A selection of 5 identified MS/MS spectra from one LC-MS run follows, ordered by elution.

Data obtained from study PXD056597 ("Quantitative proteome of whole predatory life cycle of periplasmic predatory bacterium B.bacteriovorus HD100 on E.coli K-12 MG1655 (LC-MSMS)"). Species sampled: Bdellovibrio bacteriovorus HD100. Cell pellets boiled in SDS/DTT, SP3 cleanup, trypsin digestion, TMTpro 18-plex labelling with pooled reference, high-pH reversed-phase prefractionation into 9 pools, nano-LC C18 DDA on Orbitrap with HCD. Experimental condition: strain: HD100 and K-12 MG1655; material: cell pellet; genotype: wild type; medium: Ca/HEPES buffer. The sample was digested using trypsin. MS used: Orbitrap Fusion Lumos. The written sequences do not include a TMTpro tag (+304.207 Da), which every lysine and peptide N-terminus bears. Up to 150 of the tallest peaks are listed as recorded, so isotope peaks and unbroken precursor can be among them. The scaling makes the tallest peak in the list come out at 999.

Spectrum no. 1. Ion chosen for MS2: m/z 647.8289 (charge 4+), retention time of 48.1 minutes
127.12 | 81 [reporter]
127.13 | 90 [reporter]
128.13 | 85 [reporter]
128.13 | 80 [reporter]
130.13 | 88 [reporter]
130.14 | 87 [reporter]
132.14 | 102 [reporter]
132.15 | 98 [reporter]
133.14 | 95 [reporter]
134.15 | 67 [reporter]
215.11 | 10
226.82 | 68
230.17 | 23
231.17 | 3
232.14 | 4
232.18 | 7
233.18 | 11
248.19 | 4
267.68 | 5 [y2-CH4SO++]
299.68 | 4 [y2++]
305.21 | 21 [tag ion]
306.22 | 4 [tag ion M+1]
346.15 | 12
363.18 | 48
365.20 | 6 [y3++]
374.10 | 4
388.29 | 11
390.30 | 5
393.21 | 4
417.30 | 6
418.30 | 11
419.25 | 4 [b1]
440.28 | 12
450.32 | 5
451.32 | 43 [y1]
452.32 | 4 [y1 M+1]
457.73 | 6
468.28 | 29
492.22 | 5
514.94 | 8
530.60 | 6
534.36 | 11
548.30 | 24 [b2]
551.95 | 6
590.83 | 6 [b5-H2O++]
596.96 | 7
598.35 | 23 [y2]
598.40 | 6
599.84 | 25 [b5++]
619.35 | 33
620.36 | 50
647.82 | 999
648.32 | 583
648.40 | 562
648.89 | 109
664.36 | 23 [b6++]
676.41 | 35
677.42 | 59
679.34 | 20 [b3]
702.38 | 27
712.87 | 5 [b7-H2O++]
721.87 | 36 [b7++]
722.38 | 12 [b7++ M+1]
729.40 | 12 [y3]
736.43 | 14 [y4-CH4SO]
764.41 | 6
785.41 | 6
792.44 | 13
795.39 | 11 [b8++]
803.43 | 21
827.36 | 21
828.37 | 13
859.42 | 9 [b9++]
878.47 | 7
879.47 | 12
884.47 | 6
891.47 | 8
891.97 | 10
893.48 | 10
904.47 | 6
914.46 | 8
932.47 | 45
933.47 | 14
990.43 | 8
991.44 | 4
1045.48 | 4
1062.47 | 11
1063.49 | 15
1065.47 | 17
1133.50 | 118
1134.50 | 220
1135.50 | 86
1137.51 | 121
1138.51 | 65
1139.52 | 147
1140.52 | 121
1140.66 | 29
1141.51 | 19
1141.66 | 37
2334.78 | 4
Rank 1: NEMSKEDM(ox)QAAMM(ox)K
Confidence in the match: 0.90
Close rivals: none close
Modifications: oxidation on M8 and oxidation on M13
Cleavages seen: 11 of 13
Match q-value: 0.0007
Probably mixed in: YYATEMGR (2+), giving 232.14 (y2), 363.18 (y3), 492.22 (y4), 702.38 (b3), 803.43 (b4), 932.47 (b5)

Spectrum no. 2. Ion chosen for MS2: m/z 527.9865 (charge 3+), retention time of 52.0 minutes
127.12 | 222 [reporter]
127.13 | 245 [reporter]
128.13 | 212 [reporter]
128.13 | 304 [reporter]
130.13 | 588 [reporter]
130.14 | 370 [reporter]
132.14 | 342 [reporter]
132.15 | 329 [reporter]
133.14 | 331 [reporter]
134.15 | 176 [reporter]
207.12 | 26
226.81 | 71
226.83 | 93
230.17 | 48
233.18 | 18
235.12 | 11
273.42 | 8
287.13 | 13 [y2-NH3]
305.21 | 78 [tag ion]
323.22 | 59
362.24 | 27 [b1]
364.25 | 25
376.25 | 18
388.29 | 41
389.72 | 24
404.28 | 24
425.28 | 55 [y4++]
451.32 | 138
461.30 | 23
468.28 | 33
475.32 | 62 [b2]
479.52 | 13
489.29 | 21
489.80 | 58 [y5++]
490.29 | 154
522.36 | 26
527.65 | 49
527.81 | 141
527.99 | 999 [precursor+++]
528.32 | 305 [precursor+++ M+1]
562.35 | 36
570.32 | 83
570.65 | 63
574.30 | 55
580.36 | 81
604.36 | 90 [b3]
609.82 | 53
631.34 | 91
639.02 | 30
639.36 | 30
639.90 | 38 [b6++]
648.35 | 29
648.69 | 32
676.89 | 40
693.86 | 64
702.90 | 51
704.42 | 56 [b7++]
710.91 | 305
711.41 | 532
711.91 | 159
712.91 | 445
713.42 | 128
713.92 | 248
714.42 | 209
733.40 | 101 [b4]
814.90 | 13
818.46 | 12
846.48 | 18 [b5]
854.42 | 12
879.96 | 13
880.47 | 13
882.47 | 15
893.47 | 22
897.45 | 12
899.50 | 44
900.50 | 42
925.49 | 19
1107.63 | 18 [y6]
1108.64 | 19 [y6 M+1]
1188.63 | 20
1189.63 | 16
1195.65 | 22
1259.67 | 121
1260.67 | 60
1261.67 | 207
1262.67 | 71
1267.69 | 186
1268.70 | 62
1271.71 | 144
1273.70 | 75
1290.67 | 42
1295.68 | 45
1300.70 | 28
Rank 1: GLEEIKER
Confidence in the match: 0.90
Close rivals: none close
Modifications: only the fixed ones
Cleavages seen: 7 of 7
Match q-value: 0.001

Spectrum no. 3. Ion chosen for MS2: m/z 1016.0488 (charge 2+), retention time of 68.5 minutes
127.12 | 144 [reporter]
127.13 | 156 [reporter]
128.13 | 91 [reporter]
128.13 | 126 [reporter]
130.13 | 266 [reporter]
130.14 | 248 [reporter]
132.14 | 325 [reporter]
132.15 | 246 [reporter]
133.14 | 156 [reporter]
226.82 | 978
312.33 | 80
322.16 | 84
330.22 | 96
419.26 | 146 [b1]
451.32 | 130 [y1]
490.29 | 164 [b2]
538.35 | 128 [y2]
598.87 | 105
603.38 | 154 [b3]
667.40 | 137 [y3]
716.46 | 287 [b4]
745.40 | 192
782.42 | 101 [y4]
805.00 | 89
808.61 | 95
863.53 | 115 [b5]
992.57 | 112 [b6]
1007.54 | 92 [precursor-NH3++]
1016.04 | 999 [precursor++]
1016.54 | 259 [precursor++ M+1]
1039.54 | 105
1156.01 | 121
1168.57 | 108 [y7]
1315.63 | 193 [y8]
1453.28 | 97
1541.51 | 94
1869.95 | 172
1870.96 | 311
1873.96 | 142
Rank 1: NALLFEQEDESK
Confidence in the match: 0.99
Close rivals: none close
Modifications: only the fixed ones
Cleavages seen: 10 of 11
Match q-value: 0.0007

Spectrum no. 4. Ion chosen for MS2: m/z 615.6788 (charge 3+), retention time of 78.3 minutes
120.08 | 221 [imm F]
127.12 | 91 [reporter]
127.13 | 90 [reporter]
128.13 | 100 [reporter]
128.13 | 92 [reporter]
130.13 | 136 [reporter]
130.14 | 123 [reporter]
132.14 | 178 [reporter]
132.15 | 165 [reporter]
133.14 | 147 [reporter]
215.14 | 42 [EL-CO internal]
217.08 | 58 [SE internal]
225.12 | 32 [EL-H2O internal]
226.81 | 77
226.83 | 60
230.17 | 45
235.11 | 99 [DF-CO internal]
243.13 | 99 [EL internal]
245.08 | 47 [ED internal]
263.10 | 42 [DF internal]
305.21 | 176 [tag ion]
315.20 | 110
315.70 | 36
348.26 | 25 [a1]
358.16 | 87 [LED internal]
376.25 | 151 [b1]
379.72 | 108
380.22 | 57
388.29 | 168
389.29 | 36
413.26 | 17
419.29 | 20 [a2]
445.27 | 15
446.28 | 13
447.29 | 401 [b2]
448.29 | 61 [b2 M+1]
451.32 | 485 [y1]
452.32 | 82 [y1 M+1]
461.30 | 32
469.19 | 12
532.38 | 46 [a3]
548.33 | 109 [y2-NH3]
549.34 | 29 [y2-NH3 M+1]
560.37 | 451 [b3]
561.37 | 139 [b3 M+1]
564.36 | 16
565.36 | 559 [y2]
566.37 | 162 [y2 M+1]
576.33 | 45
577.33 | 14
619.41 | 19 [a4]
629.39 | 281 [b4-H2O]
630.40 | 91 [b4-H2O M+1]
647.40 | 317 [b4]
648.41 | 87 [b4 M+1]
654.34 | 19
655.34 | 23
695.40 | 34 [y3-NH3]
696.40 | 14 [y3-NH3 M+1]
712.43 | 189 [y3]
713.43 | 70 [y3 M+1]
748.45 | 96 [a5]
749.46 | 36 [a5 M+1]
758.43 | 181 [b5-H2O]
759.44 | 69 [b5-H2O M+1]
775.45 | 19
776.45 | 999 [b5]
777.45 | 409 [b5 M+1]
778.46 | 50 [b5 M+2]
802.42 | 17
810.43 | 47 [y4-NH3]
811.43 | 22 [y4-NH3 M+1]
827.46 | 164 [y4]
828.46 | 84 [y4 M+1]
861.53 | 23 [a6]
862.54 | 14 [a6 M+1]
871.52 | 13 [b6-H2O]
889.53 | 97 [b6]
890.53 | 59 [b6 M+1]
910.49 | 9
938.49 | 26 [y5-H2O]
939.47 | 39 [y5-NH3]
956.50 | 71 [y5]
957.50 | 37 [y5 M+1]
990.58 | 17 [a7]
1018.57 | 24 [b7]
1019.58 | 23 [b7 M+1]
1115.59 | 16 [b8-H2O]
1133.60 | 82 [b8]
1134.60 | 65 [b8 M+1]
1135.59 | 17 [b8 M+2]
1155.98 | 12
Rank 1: AALSELEDFNK
Confidence in the match: 0.99
Close rivals: none close
Modifications: only the fixed ones
Cleavages seen: 10 of 10
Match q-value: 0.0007

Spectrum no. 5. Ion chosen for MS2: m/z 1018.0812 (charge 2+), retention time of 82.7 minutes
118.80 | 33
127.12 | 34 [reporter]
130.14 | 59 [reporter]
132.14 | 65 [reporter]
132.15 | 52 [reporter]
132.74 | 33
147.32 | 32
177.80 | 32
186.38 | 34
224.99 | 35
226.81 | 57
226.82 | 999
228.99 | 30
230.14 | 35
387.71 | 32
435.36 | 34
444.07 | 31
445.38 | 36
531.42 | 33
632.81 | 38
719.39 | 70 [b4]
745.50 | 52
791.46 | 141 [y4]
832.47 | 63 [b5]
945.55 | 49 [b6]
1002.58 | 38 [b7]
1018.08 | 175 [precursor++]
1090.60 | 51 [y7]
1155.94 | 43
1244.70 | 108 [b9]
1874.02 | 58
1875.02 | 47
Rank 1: DGIELLGLEPENK
Confidence in the match: 0.90
Close rivals: none close
Modifications: only the fixed ones
Cleavages seen: 5 of 12
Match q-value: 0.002